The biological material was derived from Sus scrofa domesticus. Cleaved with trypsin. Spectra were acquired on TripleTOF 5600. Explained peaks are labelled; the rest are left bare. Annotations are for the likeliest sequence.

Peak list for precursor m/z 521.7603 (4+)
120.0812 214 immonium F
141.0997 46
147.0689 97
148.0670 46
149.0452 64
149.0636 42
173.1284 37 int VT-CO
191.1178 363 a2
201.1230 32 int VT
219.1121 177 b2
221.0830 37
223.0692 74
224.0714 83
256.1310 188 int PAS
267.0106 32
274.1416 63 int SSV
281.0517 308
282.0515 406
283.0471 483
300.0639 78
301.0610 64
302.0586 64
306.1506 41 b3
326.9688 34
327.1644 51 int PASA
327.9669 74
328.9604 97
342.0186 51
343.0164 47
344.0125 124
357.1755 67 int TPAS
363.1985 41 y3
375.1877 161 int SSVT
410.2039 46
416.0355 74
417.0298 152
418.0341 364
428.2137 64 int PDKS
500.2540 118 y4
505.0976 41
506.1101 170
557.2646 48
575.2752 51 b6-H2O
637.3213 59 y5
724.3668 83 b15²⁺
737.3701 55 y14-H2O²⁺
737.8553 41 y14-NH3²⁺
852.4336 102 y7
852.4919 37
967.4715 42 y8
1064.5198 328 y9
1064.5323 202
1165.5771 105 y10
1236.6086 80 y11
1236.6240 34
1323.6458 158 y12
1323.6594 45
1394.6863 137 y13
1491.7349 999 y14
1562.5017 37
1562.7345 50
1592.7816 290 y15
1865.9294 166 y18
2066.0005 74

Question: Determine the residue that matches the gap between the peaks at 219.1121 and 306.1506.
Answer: Gap of 87.0385 observed, consistent with residue mass 87.0320 for serine (S).

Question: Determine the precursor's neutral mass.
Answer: The value is 2083.012 Da, the product of (m/z − 1.00728) and 4.

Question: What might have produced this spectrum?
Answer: AFSSVTPASATPDKSHHTSR, probability 99%

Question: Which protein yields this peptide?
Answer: Ubiquilin like (UBQLNL, A0A8D0YFU5), residues 336 to 355; the same sequence is also encoded elsewhere (other genes: 5).

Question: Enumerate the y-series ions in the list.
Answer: y3, y4, y5, y7, y8, y9, y10, y11, y12, y13, y14, y15 and y18.